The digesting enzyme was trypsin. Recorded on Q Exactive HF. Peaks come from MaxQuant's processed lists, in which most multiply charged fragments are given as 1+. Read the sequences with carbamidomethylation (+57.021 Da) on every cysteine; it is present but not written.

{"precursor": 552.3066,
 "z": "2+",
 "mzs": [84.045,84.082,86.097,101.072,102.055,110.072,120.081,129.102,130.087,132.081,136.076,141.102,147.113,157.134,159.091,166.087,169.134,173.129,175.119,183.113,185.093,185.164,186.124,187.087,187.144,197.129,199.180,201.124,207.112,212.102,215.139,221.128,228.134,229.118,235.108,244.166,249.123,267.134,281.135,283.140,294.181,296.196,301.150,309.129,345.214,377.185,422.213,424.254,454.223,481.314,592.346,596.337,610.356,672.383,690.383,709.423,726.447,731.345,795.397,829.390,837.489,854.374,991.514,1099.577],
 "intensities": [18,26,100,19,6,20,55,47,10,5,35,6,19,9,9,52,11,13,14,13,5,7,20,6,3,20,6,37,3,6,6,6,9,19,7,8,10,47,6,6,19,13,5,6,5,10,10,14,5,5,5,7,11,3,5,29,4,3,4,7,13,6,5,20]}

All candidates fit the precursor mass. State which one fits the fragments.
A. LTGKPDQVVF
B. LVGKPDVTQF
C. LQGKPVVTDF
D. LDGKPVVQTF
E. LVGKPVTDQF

D, that is, LDGKPVVQTF. Matched ions (b and y): 2 for A, 3 for B, 1 for C, 7 for D and 1 for E.

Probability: 0.99
Peak identities: 84.05 = immonium Q-NH3 | 84.08 = immonium K-NH3 | 86.10 = immonium L/I | 101.07 = immonium Q | 120.08 = immonium F | 166.09 = y1 | 169.13 = internal PV-CO | 186.12 = internal GK | 197.13 = internal PV | 201.12 = a2 | 228.13 = internal VQ | 229.12 = b2 | 249.12 = y2-H2O | 267.13 = y2 | 296.20 = internal PVV | 301.15 = internal DGK | 377.19 = y3-H2O | 424.25 = internal PVVQ | 592.35 = b6-H2O | 610.36 = b6 | 690.38 = y6 | 709.42 = b7 | 837.49 = b8